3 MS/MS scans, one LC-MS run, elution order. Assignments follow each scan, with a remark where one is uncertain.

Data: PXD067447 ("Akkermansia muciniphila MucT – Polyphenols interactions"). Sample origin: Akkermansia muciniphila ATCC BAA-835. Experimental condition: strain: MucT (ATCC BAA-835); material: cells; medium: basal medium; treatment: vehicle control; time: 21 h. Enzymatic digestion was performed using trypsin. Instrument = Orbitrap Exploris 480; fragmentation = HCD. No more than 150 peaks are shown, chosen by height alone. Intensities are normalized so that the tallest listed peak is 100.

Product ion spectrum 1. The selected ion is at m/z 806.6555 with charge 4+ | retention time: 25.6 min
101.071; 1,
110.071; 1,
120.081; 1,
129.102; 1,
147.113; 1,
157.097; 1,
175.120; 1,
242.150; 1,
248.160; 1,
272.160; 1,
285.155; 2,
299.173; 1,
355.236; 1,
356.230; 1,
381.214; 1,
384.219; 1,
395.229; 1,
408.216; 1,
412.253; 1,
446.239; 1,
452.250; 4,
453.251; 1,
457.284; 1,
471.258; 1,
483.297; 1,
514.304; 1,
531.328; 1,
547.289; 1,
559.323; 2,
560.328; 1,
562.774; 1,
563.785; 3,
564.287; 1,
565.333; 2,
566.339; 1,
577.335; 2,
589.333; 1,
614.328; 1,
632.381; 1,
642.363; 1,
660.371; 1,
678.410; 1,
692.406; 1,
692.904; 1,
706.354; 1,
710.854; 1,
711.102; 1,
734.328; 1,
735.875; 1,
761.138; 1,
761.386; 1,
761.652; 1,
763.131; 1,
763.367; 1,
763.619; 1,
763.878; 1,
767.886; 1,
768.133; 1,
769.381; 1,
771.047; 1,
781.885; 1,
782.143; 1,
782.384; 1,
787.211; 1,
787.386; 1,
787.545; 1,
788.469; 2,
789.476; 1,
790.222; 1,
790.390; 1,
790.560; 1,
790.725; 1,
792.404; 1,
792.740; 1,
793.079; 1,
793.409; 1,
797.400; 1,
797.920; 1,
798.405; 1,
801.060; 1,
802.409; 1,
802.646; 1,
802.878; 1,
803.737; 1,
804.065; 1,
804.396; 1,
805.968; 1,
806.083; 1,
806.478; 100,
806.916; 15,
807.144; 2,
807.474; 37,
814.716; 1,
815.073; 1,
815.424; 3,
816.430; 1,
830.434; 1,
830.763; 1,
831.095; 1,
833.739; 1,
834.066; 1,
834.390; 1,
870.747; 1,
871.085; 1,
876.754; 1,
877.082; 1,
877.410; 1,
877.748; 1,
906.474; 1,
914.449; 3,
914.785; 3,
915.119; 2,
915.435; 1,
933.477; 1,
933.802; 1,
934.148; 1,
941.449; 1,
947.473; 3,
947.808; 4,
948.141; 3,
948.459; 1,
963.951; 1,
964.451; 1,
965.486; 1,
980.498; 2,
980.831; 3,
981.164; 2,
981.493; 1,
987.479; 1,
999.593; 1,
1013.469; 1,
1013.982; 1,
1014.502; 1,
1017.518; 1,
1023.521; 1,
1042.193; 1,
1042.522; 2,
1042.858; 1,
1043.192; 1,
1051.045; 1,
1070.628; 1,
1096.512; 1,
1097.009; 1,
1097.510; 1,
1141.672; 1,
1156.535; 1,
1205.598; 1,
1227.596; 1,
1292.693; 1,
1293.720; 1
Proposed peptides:
  VGQVVLEGHISHC[+71.0371]VRDGLEHGDPEETIAR, 35%
Interpreted peaks:
| m/z | ion |
|---|---|
| 101.07 | immonium Q |
| 110.07 | immonium H |
| 129.10 | a2 |
| 157.10 | b2 |
| 175.12 | y1 |
| 285.16 | b3 |
| 356.23 | a4 |
| 384.22 | b4 |
| 408.22 | y7²⁺ |
| 483.30 | b5 |
| 562.77 | y10²⁺ |
| 589.33 | y5 |
| 797.40 | y7-H2O |
| 798.41 | y7-H2O iso1 |
| 802.41 | precursor-NH3⁴⁺ |
| 803.74 | b22³⁺ |
| 804.07 | b22³⁺ iso1 |
| 804.40 | b22³⁺ iso2 |
| 814.72 | y21³⁺ |
| 815.42 | y7 |
| 816.43 | y7 iso1 |
| 833.74 | y22³⁺ |
| 876.75 | y23³⁺ |
| 877.08 | y23³⁺ iso1 |
| 877.41 | y23³⁺ iso2 |
| 877.75 | y23³⁺ iso3 |
| 914.45 | y24³⁺ |
| 914.79 | y24³⁺ iso1 |
| 915.12 | y24³⁺ iso2 |
| 947.47 | y25³⁺ |
| 947.81 | y25³⁺ iso1 |
| 948.14 | y25³⁺ iso2 |
| 980.50 | y26³⁺ |
| 980.83 | y26³⁺ iso1 |
| 981.16 | y26³⁺ iso2 |
| 981.49 | y26³⁺ iso3 |
| 987.48 | y9 |
| 1042.19 | y28³⁺ |
| 1042.52 | y28³⁺ iso1 |
| 1042.86 | y28³⁺ iso2 |
| 1043.19 | y28³⁺ iso3 |
| 1096.51 | y19²⁺ |
| 1097.01 | y19²⁺ iso1 |
| 1097.51 | y19²⁺ iso2 |

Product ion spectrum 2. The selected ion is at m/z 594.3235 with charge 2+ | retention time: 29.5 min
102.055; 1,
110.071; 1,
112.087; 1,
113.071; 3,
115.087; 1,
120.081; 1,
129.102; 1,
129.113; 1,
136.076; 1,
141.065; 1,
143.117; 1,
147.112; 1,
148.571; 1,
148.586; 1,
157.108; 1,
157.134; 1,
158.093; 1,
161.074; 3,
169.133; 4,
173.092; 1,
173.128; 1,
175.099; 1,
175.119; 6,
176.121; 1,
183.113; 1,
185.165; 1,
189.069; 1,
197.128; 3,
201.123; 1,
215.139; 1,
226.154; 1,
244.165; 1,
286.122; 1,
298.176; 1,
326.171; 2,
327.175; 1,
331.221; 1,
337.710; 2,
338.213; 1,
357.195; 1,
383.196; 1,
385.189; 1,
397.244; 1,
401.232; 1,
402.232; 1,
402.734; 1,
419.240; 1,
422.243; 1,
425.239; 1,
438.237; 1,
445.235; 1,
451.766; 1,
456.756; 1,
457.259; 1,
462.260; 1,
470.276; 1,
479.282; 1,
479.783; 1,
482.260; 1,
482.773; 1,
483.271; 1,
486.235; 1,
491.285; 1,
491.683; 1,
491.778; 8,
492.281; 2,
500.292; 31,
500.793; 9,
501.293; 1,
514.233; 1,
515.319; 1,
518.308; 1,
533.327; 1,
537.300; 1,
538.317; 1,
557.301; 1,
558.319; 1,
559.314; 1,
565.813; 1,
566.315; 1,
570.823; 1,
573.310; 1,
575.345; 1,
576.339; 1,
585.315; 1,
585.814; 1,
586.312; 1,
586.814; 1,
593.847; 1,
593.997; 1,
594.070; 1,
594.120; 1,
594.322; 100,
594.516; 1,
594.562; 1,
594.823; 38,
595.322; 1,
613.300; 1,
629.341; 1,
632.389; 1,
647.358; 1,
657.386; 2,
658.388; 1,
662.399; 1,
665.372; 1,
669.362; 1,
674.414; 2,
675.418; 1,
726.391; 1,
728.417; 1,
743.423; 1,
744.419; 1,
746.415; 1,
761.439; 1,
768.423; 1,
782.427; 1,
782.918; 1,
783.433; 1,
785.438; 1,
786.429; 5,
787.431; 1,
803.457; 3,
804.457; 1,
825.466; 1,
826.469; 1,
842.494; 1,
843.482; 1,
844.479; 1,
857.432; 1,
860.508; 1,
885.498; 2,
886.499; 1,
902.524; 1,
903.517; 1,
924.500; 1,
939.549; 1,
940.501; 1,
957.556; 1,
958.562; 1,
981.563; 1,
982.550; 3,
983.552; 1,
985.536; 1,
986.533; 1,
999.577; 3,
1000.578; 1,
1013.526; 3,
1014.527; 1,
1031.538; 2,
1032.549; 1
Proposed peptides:
  GMPVEVIMRR, 99%
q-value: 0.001
Protein's organism: Akkermansia muciniphila
Order not fixed by the main ion series: none
Interpreted peaks:
| m/z | ion |
|---|---|
| 102.06 | immonium E |
| 112.09 | immonium R-NH3 |
| 129.11 | immonium R |
| 157.11 | y1-H2O |
| 158.09 | y1-NH3 |
| 161.07 | a2 |
| 169.13 | internal PV-CO |
| 175.12 | y1 |
| 176.12 | y1 iso1 |
| 189.07 | b2 |
| 197.13 | internal PV |
| 286.12 | b3 |
| 326.17 | internal PVE |
| 327.18 | internal PVE iso1 |
| 331.22 | y2 |
| 337.71 | y5²⁺ |
| 338.21 | y5²⁺ iso1 |
| 357.20 | a4 |
| 385.19 | b4 |
| 401.23 | internal IMR |
| 402.23 | y6²⁺ |
| 402.73 | y6²⁺ iso1 |
| 425.24 | internal PVEV |
| 445.24 | y3-NH3 |
| 451.77 | y7²⁺ |
| 462.26 | y3 |
| 486.24 | a5 |
| 491.29 | y8-H2O²⁺ |
| 491.78 | y8-NH3²⁺ |
| 492.28 | y8-NH3²⁺ iso1 |
| 500.29 | y8²⁺ |
| 500.79 | y8²⁺ iso1 |
| 501.29 | y8²⁺ iso2 |
| 514.23 | b5 |
| 557.30 | y9-NH3²⁺ |
| 558.32 | y4-NH3 |
| 565.81 | y9²⁺ |
| 566.32 | y9²⁺ iso1 |
| 575.35 | y4 |
| 585.32 | precursor-H2O²⁺ |
| 585.81 | precursor-H2O²⁺ iso1 |
| 586.31 | precursor-H2O²⁺ iso2 |
| 586.81 | precursor-H2O²⁺ iso3 |
| 594.32 | precursor²⁺ |
| 594.82 | precursor²⁺ iso1 |
| 595.32 | precursor²⁺ iso2 |
| 613.30 | b6 |
| 657.39 | y5-NH3 |
| 658.39 | y5-NH3 iso1 |
| 669.36 | internal PVEVIM |
| 674.41 | y5 |
| 675.42 | y5 iso1 |
| 726.39 | b7 |
| 785.44 | y6-H2O |
| 786.43 | y6-NH3 |
| 787.43 | y6-NH3 iso1 |
| 803.46 | y6 |
| 804.46 | y6 iso1 |
| 857.43 | b8 |
| 885.50 | y7-NH3 |
| 886.50 | y7-NH3 iso1 |
| 902.52 | y7 |
| 981.56 | y8-H2O |
| 982.55 | y8-NH3 |
| 983.55 | y8-NH3 iso1 |
| 985.54 | a9 |
| 986.53 | a9 iso1 |
| 999.58 | y8 |
| 1000.58 | y8 iso1 |
| 1013.53 | b9 |
| 1014.53 | b9 iso1 |

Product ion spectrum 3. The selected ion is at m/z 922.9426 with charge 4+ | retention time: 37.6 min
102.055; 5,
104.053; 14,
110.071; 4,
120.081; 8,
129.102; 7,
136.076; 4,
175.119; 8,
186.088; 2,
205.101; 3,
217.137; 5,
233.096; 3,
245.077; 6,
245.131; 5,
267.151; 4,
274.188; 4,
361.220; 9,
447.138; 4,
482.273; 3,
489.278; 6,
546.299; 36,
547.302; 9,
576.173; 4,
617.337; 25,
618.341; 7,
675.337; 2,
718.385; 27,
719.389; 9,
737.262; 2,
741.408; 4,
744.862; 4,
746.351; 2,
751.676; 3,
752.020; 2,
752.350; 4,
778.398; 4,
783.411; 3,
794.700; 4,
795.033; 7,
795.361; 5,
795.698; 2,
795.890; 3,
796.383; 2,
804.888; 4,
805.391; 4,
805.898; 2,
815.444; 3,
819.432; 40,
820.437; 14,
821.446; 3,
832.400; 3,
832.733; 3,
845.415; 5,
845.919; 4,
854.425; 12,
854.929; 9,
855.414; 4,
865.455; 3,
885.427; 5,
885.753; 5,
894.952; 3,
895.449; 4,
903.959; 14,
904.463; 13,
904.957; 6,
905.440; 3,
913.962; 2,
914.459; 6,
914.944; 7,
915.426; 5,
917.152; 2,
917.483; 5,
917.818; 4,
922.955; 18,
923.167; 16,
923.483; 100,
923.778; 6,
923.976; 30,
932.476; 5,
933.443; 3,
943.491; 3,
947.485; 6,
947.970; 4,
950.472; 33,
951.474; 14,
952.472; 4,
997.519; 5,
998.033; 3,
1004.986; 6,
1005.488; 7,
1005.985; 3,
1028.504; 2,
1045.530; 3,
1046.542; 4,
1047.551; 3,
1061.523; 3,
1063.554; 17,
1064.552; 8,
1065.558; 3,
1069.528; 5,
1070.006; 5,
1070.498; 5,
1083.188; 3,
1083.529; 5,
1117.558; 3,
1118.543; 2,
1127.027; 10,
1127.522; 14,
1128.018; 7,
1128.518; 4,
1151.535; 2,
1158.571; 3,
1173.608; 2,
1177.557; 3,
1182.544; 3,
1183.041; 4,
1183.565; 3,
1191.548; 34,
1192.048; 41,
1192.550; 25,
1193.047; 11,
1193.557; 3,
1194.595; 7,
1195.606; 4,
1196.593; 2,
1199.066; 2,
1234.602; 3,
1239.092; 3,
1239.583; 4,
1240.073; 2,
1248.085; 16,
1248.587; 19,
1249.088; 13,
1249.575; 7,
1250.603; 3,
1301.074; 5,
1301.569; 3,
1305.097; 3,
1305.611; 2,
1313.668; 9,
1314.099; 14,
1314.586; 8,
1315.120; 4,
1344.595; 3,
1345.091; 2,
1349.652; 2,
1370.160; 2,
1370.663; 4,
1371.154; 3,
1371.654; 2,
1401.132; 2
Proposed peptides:
  TMNC[+71.0371]TDKTGKVVSATVVSDEDELMLMTTAGQSVR, 70%
Interpreted peaks:
| m/z | ion |
|---|---|
| 102.06 | immonium E |
| 104.05 | immonium M |
| 175.12 | y1 |
| 186.09 | internal GQ |
| 205.10 | a2 |
| 217.14 | internal LM-CO |
| 233.10 | b2 |
| 245.08 | internal DE |
| 245.13 | internal LM |
| 274.19 | y2 |
| 361.22 | y3 |
| 447.14 | internal SDED |
| 489.28 | y4 |
| 546.30 | y5 |
| 547.30 | y5 iso1 |
| 617.34 | y6 |
| 618.34 | y6 iso1 |
| 675.34 | b12²⁺ |
| 718.39 | y7 |
| 719.39 | y7 iso1 |
| 737.26 | b6 |
| 751.68 | b21³⁺ |
| 794.70 | b22³⁺ |
| 795.03 | b22³⁺ iso1 |
| 795.36 | b22³⁺ iso2 |
| 795.70 | b22³⁺ iso3 |
| 795.89 | b15-H2O²⁺ |
| 804.89 | b15²⁺ |
| 805.39 | b15²⁺ iso1 |
| 805.90 | b15²⁺ iso2 |
| 819.43 | y8 |
| 820.44 | y8 iso1 |
| 821.45 | y8 iso2 |
| 832.40 | b23³⁺ |
| 832.73 | b23³⁺ iso1 |
| 845.42 | b16-H2O²⁺ |
| 845.92 | b16-H2O²⁺ iso1 |
| 854.43 | b16²⁺ |
| 854.93 | b16²⁺ iso1 |
| 894.95 | b17-H2O²⁺ |
| 895.45 | b17-NH3²⁺ |
| 903.96 | b17²⁺ |
| 904.46 | b17²⁺ iso1 |
| 904.96 | b17²⁺ iso2 |
| 932.48 | y9-H2O |
| 933.44 | y9-NH3 |
| 947.49 | b18²⁺ |
| 950.47 | y9 |
| 951.47 | y9 iso1 |
| 952.47 | y9 iso2 |
| 1004.99 | b19²⁺ |
| 1005.49 | b19²⁺ iso1 |
| 1005.99 | b19²⁺ iso2 |
| 1045.53 | y10-H2O |
| 1046.54 | y10-NH3 |
| 1047.55 | y10-NH3 iso1 |
| 1063.55 | y10 |
| 1064.55 | y10 iso1 |
| 1065.56 | y10 iso2 |
| 1069.53 | b20²⁺ |
| 1118.54 | y21-NH3²⁺ |
| 1127.03 | b21²⁺ |
| 1127.52 | b21²⁺ iso1 |
| 1128.02 | b21²⁺ iso2 |
| 1128.52 | b21²⁺ iso3 |
| 1151.54 | b10 |
| 1177.56 | y11-NH3 |
| 1182.54 | b22-H2O²⁺ |
| 1183.04 | b22-H2O²⁺ iso1 |
| 1191.55 | b22²⁺ |
| 1192.05 | b22²⁺ iso1 |
| 1192.55 | b22²⁺ iso2 |
| 1193.05 | b22²⁺ iso3 |
| 1194.60 | y11 |
| 1195.61 | y11 iso1 |
| 1196.59 | y33³⁺ |
| 1239.09 | b23-H2O²⁺ |
| 1239.58 | b23-H2O²⁺ iso1 |
| 1248.09 | b23²⁺ |
| 1248.59 | b23²⁺ iso1 |
| 1249.09 | b23²⁺ iso2 |
| 1250.60 | b11 |
| 1349.65 | b12 |
| 1370.16 | b25²⁺ |
| 1370.66 | b25²⁺ iso1 |
| 1371.15 | b25²⁺ iso2 |
| 1371.65 | b25²⁺ iso3 |